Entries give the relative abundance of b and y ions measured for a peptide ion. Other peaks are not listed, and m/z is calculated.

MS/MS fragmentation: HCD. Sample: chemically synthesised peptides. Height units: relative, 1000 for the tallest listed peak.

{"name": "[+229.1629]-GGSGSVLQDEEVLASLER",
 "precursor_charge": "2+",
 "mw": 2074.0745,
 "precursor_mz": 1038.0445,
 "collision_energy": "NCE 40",
 "peaks": {"175.12": [770, "y1"], "287.19": [180, "b1"], "304.16": [110, "y2"], "344.21": [160, "b2"], "417.25": [100, "y3"], "431.25": [160, "b3"], "488.27": [230, "b4"], "504.28": [170, "y4"], "575.30": [910, "b5"], "644.82": [40, "y11++"], "674.37": [1000, "b6"], "688.40": [220, "y6"], "787.45": [910, "b7"], "915.51": [370, "b8"], "916.51": [350, "y8"], "1030.54": [480, "b9"], "1045.55": [880, "y9"], "1159.58": [190, "b10"], "1160.58": [220, "y10"], "1288.62": [580, "b11"], "1387.69": [160, "b12"], "1401.72": [230, "y12"], "1500.77": [150, "b13"], "1571.81": [40, "b14"], "1587.82": [40, "y14"], "1644.84": [70, "y15"], "1731.88": [40, "y16"], "1788.90": [50, "y17"], "1900.97": [110, "b17"]}}

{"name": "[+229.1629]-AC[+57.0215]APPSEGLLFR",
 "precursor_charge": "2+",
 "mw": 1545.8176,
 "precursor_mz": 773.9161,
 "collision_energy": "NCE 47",
 "peaks": {"175.12": [640, "y1"], "301.21": [650, "b1"], "322.19": [110, "y2"], "435.27": [80, "y3"], "461.24": [1000, "b2"], "532.28": [870, "b3"], "548.36": [40, "y4"], "605.38": [300, "y5"], "629.33": [100, "b4"], "734.42": [40, "y6"], "813.41": [70, "b6"], "821.45": [60, "y7"], "918.50": [90, "y8"], "942.46": [50, "b7"], "999.48": [160, "b8"], "1015.56": [180, "y9"], "1086.59": [30, "y10"], "1246.62": [30, "y11"]}}

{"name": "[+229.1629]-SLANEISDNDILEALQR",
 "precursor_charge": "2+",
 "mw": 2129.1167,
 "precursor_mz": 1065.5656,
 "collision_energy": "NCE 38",
 "peaks": {"175.12": [560, "y1"], "303.18": [150, "y2"], "317.20": [1000, "b1"], "416.26": [140, "y3"], "430.29": [730, "b2"], "487.30": [710, "y4"], "501.32": [560, "b3"], "615.37": [420, "b4"], "616.34": [250, "y5"], "729.43": [150, "y6"], "744.41": [780, "b5"], "842.51": [680, "y7"], "857.49": [390, "b6"], "944.53": [80, "b7"], "957.54": [60, "y8"], "1059.55": [210, "b8"], "1071.58": [470, "y9"], "1173.59": [40, "b9"], "1186.61": [80, "y10"], "1273.64": [260, "y11"], "1288.62": [280, "b10"], "1386.72": [150, "y12"], "1401.71": [70, "b11"], "1514.79": [30, "b12"], "1515.76": [50, "y13"], "1629.81": [70, "y14"], "1643.83": [20, "b13"], "1700.84": [60, "y15"], "1813.93": [20, "y16"]}}

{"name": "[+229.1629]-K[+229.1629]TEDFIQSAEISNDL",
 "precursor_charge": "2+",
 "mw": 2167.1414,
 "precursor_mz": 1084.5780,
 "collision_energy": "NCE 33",
 "peaks": {"247.13": [50, "y2"], "361.17": [30, "y3"], "448.20": [50, "y4"], "561.29": [30, "y5"], "587.43": [70, "b1"], "660.88": [330, "b7++"], "688.48": [20, "b2"], "704.40": [310, "b8++"], "739.92": [220, "b9++"], "804.44": [1000, "b10++"], "817.52": [30, "b3"], "860.98": [210, "b11++"], "904.50": [60, "b12++"], "932.55": [220, "b4"], "961.52": [30, "b13++"], "1019.03": [80, "b14++"], "1079.61": [110, "b5"], "1192.70": [150, "b6"], "1320.76": [100, "b7"], "1407.79": [30, "b8"], "1478.83": [20, "b9"], "1607.87": [50, "b10"]}}

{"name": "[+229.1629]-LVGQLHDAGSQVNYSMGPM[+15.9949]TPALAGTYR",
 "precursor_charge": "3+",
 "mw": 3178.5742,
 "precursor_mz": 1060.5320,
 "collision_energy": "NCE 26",
 "peaks": {"343.25": [143, "b1"], "496.25": [286, "y4"], "496.79": [286, "b7++"], "532.31": [143, "b8++"], "560.82": [286, "b9++"], "567.29": [286, "y5"], "597.30": [143, "y11++"], "625.81": [143, "y12++"], "668.36": [714, "b11++"], "680.37": [143, "y6"], "717.90": [714, "b12++"], "740.49": [143, "b5"], "774.92": [1000, "b13++"], "848.46": [714, "y8"], "856.45": [714, "b14++"], "899.97": [571, "b15++"], "949.51": [143, "y9"], "965.49": [143, "b16++"], "994.00": [428, "b17++"], "1193.60": [286, "y11"], "1250.62": [571, "y12"], "1468.69": [286, "y14"]}}

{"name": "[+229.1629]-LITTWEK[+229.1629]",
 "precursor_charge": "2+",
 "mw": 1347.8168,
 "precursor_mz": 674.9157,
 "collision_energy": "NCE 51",
 "peaks": {"343.25": [1000, "b1"], "376.28": [210, "y1"], "456.34": [280, "b2"], "505.32": [110, "y2"], "557.39": [130, "b3"], "658.43": [30, "b4"], "691.40": [40, "y3"], "792.45": [20, "y4"], "893.49": [10, "y5"]}}

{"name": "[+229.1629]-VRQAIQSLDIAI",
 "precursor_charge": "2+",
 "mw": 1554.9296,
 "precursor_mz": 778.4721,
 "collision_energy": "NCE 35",
 "peaks": {"132.10": [10, "y1"], "203.14": [30, "y2"], "463.29": [40, "b6++"], "506.81": [60, "b7++"], "563.35": [40, "b8++"], "620.86": [1000, "b9++"], "677.41": [100, "b10++"], "712.92": [60, "b11++"], "797.52": [10, "b5"], "1240.72": [50, "b9"]}}

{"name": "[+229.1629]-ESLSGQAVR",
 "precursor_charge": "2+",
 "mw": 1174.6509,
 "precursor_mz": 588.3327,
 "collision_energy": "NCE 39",
 "peaks": {"175.12": [1000, "y1"], "274.19": [60, "y2"], "345.22": [40, "y3"], "359.21": [270, "b1"], "446.24": [190, "b2"], "530.30": [50, "y5"], "559.33": [220, "b3"], "617.34": [90, "y6"], "646.36": [180, "b4"], "703.38": [120, "b5"], "730.42": [40, "y7"], "817.45": [160, "y8"], "831.44": [200, "b6"], "902.48": [150, "b7"]}}

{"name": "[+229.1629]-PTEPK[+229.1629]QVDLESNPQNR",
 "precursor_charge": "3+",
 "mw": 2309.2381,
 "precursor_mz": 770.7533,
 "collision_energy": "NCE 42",
 "peaks": {"175.12": [550, "y1"], "289.16": [140, "y2"], "358.18": [70, "y6++"], "417.22": [50, "y3"], "428.27": [330, "b2"], "479.24": [50, "y8++"], "506.32": [220, "b5++"], "514.27": [640, "y4"], "557.31": [720, "b3"], "570.34": [330, "b6++"], "619.88": [170, "b7++"], "628.32": [120, "y5"], "677.39": [1000, "b8++"], "715.35": [510, "y6"], "733.93": [150, "b9++"], "798.46": [260, "b10++"], "828.95": [40, "y12++"], "841.97": [120, "b11++"], "844.39": [140, "y7"], "877.47": [300, "y13++"], "898.99": [160, "b12++"], "957.47": [820, "y8"], "1068.57": [60, "b15++"], "1072.50": [180, "y9"], "1171.57": [100, "y10"], "1299.63": [100, "y11"]}}

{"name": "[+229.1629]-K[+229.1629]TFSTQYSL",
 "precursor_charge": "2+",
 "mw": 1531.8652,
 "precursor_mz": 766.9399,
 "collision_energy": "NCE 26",
 "peaks": {"132.10": [10, "y1"], "219.13": [70, "y2"], "382.20": [40, "y3"], "461.79": [50, "b4++"], "510.26": [20, "y4"], "512.32": [110, "b5++"], "576.34": [1000, "b6++"], "587.43": [50, "b1"], "657.88": [910, "b7++"], "688.48": [20, "b2"], "701.39": [680, "b8++"], "835.54": [30, "b3"], "922.58": [30, "b4"], "1023.62": [50, "b5"], "1151.68": [80, "b6"], "1314.75": [20, "b7"]}}

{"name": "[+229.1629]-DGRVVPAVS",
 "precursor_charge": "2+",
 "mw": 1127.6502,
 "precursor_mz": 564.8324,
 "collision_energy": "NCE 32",
 "peaks": {"106.05": [20, "y1"], "205.12": [80, "y2"], "329.20": [70, "b4++"], "345.20": [110, "b1"], "373.21": [190, "y4"], "378.73": [290, "b5++"], "427.26": [110, "b6++"], "462.78": [650, "b7++"], "472.28": [30, "y5"], "512.31": [1000, "b8++"], "558.32": [50, "b3"], "657.39": [30, "b4"], "727.45": [10, "y7"], "756.46": [140, "b5"], "784.47": [240, "y8"], "924.55": [210, "b7"], "1023.61": [20, "b8"]}}

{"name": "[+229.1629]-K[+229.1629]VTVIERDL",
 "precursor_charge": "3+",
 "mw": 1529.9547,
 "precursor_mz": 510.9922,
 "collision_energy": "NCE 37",
 "peaks": {"132.10": [110, "y1"], "247.13": [120, "y2"], "294.22": [420, "b1++"], "343.75": [260, "b2++"], "394.28": [710, "b3++"], "403.23": [250, "y3"], "443.81": [1000, "b4++"], "500.35": [800, "b5++"], "532.27": [140, "y4"], "564.87": [640, "b6++"], "587.43": [60, "b1"], "645.36": [190, "y5"], "744.43": [140, "y6"], "787.54": [30, "b3"], "845.47": [210, "y7"], "886.61": [30, "b4"], "944.54": [170, "y8"]}}